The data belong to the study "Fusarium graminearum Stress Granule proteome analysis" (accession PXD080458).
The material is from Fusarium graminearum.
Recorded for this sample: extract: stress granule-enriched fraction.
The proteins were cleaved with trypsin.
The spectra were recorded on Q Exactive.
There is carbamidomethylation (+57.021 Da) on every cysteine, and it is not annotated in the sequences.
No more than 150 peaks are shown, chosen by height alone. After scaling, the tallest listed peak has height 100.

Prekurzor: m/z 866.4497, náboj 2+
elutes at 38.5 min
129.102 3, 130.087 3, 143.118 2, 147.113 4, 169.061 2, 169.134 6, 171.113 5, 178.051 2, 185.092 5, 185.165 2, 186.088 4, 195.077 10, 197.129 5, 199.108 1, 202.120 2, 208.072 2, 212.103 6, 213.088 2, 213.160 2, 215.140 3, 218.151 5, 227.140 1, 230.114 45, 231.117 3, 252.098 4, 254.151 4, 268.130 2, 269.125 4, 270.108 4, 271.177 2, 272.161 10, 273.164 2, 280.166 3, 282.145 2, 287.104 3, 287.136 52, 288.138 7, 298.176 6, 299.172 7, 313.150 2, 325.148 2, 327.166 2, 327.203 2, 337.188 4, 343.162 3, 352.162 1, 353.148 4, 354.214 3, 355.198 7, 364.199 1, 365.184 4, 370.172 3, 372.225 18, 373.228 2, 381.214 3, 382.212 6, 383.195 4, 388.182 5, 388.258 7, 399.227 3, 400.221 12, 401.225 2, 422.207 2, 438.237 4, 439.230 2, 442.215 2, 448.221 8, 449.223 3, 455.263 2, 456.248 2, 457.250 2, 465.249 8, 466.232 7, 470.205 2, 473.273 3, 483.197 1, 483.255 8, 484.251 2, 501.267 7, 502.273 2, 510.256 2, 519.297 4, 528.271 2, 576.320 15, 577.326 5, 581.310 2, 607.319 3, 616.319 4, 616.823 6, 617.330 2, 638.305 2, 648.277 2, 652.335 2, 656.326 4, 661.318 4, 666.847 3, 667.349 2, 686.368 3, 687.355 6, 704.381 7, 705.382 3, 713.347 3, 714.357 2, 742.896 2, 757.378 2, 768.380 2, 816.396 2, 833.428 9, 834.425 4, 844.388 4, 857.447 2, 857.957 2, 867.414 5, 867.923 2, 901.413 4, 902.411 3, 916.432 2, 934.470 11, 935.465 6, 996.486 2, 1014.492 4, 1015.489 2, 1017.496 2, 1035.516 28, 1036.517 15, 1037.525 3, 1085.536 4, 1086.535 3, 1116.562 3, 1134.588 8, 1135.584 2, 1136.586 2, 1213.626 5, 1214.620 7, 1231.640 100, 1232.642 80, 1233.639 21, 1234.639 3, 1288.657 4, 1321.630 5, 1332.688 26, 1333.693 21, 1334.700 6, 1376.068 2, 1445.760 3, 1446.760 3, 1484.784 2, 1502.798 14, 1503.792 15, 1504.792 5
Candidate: TQGLTPVTTEQGMGLAK
Probability correct: 0.99
Monoisotopic mass: 1730.8873 Da
Mass error: -1.4 ppm
From protein: Uncharacterized protein (FUG_LOCUS431662, A0A2H3FHS0)
Protein positions: 185-201
Species: Gibberella zeae
Assignments: 147.113 is y_1; 218.151 is y_2; 388.258 is y_4; 519.297 is y_5; 576.320 is y_6; 704.381 is y_7; 833.428 is y_8; 934.470 is y_9; 1035.516 is y_10; 1134.588 is y_11; 1231.640 is y_12; 616.319 is y_12²⁺; 1332.688 is y_13; 666.847 is y_13²⁺; 1445.760 is y_14; 1502.798 is y_15; 230.114 is b_2; 287.136 is b_3; 400.221 is b_4; 501.267 is b_5; 129.102 is y_1-H2O; 130.087 is y_1-NH3; 687.355 is y_7-NH3; 816.396 is y_8-NH3; 1017.496 is y_10-H2O; 1214.620 is y_12-NH3; 607.319 is y_12-H2O²⁺; 1484.784 is y_15-H2O; 742.896 is y_15-H2O²⁺; 212.103 is b_2-H2O; 213.088 is b_2-NH3; 269.125 is b_3-H2O; 270.108 is b_3-NH3; 382.212 is b_4-H2O; 383.195 is b_4-NH3; 483.255 is b_5-H2O; 202.120 is a_2; 372.225 is a_4; 473.273 is a_5; 857.447 is precursor-H2O²⁺; 143.118 is int(GL-CO); 169.134 is int(PV-CO); 171.113 is int(GL); 186.088 is int(QG); 197.129 is int(PV); 199.108 is int(TP); 215.140 is int(LT); 254.151 is int(GLT-H2O); 272.161 is int(GLT); 280.166 is int(TPV-H2O); 298.176 is int(TPV); 299.172 is int(QGL); 399.227 is int(TPVT); 528.271 is int(PVTTE); 656.326 is int(PVTTEQ); 231.117 is b_2+i; 273.164 is int(GLT)+i; 288.138 is b_3+i; 373.228 is a_4+i; 401.225 is b_4+i; 502.273 is b_5+i; 577.326 is y_6+i; 616.823 is y_12²⁺+i; 617.330 is y_12²⁺+2i; 667.349 is y_13²⁺+i; 705.382 is y_7+i; 834.425 is y_8+i; 857.957 is precursor-H2O²⁺+i; 935.465 is y_9+i; 1036.517 is y_10+i; 1037.525 is y_10+2i; 1135.584 is y_11+i; 1136.586 is y_11+2i; 1232.642 is y_12+i; 1233.639 is y_12+2i; 1234.639 is y_12+3i; 1333.693 is y_13+i; 1334.700 is y_13+2i; 1446.760 is y_14+i; 1503.792 is y_15+i; 1504.792 is y_15+2i